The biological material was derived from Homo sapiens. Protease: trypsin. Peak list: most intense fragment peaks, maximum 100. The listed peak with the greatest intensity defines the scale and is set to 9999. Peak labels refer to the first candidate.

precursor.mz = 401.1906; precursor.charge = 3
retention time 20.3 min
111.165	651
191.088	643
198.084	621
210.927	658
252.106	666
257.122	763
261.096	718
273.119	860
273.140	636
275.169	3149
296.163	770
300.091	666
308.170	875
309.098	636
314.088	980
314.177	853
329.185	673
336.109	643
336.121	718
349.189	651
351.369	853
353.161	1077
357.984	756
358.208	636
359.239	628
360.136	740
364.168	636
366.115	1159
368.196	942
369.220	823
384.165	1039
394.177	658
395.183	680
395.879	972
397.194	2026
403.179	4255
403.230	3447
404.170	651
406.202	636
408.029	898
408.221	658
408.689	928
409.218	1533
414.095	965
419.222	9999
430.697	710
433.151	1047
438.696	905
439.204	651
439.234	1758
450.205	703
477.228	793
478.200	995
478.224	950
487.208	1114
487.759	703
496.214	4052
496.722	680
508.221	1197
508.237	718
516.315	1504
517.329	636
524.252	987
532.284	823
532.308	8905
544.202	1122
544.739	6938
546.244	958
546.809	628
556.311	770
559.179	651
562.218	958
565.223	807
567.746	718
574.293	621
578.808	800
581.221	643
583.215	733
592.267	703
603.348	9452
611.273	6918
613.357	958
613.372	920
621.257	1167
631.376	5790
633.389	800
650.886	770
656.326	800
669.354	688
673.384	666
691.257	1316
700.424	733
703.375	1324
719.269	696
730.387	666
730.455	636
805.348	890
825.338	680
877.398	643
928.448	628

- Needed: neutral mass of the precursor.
  In daltons, 1200.550, from (m/z − 1.00728) × 3.

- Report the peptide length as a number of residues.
  Peptide length = 10 residues.

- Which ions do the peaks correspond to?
  m/z 409.218: y3 +YAR
m/z 524.252: y4 +D
m/z 611.273: y5 +S
m/z 805.348: y6 +H[Carbamidomethyl]
m/z 403.179: y6++
m/z 438.696: y7++ +A
m/z 496.214: y8++ +D
m/z 544.739: y9++ +P
m/z 394.177: y6-H2O++
m/z 487.208: y8-H2O++
m/z 395.183: precursor-H2O+++
m/z 478.200: int(PDAH[Carbamidomethyl])

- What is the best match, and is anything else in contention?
    LPDAH[Carbamidomethyl]SDYAR: 90%

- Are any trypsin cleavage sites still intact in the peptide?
  No.

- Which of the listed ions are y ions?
  y3, y4, y5, y6, y7, y8 and y9.

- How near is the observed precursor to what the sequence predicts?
  theoretical_mz=401.1914; error=-2.0 ppm.

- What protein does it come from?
  RNA-binding protein 14 (RBM14, Q96PK6), residues 638 to 647.